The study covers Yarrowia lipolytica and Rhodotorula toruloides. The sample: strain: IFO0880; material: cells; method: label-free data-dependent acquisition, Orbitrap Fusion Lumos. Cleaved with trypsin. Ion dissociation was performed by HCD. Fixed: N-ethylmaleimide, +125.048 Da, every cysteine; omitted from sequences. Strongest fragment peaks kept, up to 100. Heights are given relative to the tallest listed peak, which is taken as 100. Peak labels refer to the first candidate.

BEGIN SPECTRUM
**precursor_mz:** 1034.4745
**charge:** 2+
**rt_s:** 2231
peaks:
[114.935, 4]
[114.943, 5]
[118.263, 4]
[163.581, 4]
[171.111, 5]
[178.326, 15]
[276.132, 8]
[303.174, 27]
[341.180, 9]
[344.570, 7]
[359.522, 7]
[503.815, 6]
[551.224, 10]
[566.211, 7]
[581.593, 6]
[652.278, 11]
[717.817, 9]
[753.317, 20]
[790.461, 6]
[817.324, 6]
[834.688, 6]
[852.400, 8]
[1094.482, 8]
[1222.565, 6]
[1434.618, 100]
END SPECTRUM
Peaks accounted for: [(551.224, "y5"), (652.278, "y6"), (753.317, "y7"), (852.400, "y8"), (1094.482, "y10"), (1434.618, "y13"), (717.817, "y13(2+)"), (171.111, "b2"), (341.180, "b4-H2O"), (276.132, "internal FQ")]
Peptide: AVSTFQPDQNQVTTSDDSK, strong
Chemical formula: C85H134N24O36 | Calculated monoisotopic mass: 2066.9393 Da | Precursor error: -2.3 ppm | Intensity explained: 62% | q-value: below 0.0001 | Measured neutral mass: 2066.934 Da | Peptide ends: one end was not made by the enzyme